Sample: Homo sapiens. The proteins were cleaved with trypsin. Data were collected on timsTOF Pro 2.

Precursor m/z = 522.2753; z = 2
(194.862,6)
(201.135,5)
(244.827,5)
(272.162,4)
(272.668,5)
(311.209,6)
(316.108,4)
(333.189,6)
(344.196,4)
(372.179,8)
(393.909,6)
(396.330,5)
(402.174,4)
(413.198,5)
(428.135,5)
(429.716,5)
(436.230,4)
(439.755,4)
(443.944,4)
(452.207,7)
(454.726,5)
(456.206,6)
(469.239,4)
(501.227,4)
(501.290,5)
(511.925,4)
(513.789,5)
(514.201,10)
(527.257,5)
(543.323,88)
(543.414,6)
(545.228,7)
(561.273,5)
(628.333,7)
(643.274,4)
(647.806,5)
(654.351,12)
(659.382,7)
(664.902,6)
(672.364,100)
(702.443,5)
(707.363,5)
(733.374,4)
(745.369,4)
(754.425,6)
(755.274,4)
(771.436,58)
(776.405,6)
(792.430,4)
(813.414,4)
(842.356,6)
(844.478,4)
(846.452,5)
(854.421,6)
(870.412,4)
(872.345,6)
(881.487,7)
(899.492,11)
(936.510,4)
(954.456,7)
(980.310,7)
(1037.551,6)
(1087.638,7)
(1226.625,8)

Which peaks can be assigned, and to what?
272.162: y5++, 333.189: y3+, 501.227: b6+, 543.323: y5+, 654.351: y6-H2O+, 672.364: y6+, 771.436: y7+, 881.487: y9-H2O+, 899.492: y9+

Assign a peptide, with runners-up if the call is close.
SGGAVEPLGTR (confident)

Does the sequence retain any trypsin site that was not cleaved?
No missed sites.

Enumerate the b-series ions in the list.
b6.

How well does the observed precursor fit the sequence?
Theoretical m/z 522.2776; mass error -4.5 ppm.

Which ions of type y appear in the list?
y3, y5, y6, y7 and y9.